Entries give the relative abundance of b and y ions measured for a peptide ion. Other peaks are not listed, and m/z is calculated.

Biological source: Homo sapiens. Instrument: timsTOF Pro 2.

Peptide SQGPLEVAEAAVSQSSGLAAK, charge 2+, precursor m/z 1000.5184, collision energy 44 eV
289.187 58 y3
459.293 40 y5
483.256 100 b5
546.325 30 y6
612.299 32 b6
633.357 39 y7
711.367 32 b7
761.415 19 y8
782.404 24 b8
848.447 32 y9
911.447 34 b9
947.516 32 y10
982.484 46 b10
1018.553 32 y11
1053.521 24 b11
1089.590 31 y12
1152.589 17 b12
1218.632 49 y13
1289.670 36 y14
1388.738 53 y15
1517.781 7 y16

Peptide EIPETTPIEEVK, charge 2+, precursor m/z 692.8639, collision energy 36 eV
570.277 51 b5
714.403 63 y6
815.451 100 y7
916.499 19 y8
1010.504 39 b9
1045.541 59 y9
1142.594 54 y10

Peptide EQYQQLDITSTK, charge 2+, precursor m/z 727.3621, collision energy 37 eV
421.172 66 b3
436.240 51 y4
549.324 72 y5
664.351 97 y6
677.289 100 b5
777.435 72 y7
790.373 31 b6
905.494 31 y8
1033.552 9 y9
1196.616 30 y10

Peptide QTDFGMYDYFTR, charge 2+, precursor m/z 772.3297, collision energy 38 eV
586.298 13 y4
701.325 63 y5
864.389 46 y6
995.429 100 y7
1052.451 86 y8
1199.519 27 y9
1314.546 49 y10
1415.594 11 y11

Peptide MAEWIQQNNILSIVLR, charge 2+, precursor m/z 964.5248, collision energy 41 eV
203.085 100 b2
387.271 40 y3
500.355 42 y4
518.207 72 b4
587.388 83 y5
631.291 47 b5
700.472 57 y6
759.349 26 b6
813.556 44 y7
887.408 54 b7
927.599 24 y8
1001.451 73 b8
1041.641 60 y9
1169.700 19 y10
1228.578 18 b10
1297.759 60 y11
1341.662 50 b11
1410.843 23 y12

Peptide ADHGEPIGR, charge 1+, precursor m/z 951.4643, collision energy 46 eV
232.140 86 y2
381.152 47 b4
442.277 88 y4
510.194 10 b5
628.341 57 y6
720.331 49 b7
765.400 100 y7
777.353 64 b8

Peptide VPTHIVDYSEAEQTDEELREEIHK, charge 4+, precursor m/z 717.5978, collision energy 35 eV
397.256 70 y3
463.243 100 b8(2+)
548.319 49 b5
591.809 73 y9(2+)
647.388 25 b6
655.341 53 y5
699.847 82 y11(2+)
762.414 63 b7
763.876 48 y12(2+)
811.442 90 y6
828.397 57 y13(2+)
863.916 90 y14(2+)
925.478 40 b8
971.953 58 y16(2+)
1012.510 67 b9
1053.569 63 y8
1141.552 12 b10
1212.589 35 b11

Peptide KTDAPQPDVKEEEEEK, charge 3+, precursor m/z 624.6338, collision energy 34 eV
276.155 64 y2
345.177 36 b3
405.198 44 y3
416.214 69 b4
460.714 31 y7(2+)
510.248 98 y8(2+)
513.267 60 b5
534.241 69 y4
605.309 17 b11(2+)
616.288 91 y10(2+)
641.325 79 b6
663.283 41 y5
669.830 100 b12(2+)
728.844 44 y12(2+)
738.378 29 b7
764.362 51 y13(2+)
792.326 54 y6
821.876 40 y14(2+)
853.405 34 b8
872.400 63 y15(2+)
920.421 50 y7
952.473 40 b9
1019.489 47 y8
1134.516 79 y9
1231.569 42 y10

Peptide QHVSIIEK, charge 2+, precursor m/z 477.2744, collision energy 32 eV
266.125 50 b2
276.155 44 y2
365.193 100 b3
389.239 21 y3
452.225 76 b4
502.324 25 y4
565.309 62 b5
589.356 38 y5
688.424 51 y6
825.483 7 y7

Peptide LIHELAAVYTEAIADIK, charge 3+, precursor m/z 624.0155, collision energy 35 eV
260.197 36 y2
364.234 35 b3
375.224 29 y3
380.216 44 y7(2+)
446.261 26 y4
493.277 38 b4
556.311 39 b10(2+)
559.345 53 y5
606.361 50 b5
630.382 50 y6
677.398 21 b6
748.411 38 b14(2+)
748.435 100 b7
759.425 32 y7
847.504 61 b8
860.472 36 y8
1023.536 35 y9
1193.641 6 y11

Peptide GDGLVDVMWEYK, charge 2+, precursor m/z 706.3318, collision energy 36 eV
230.077 71 b3
310.176 51 y2
343.161 17 b4
439.219 69 y3
442.230 34 b5
625.298 20 y4
756.339 41 y5
855.407 59 y6
970.434 100 y7
1069.502 25 y8
1182.586 64 y9

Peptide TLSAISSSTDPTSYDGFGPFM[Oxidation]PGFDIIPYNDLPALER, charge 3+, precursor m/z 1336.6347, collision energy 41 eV
417.246 93 y3
486.292 77 b5
585.336 52 y5
594.306 79 y10(2+)
650.848 85 y11(2+)
813.446 22 y7
915.475 49 y16(2+)
927.489 39 y8
963.463 36 b10
1161.563 9 b12
1187.605 58 y10
1248.595 20 b13
1300.690 60 y11
1583.707 100 b16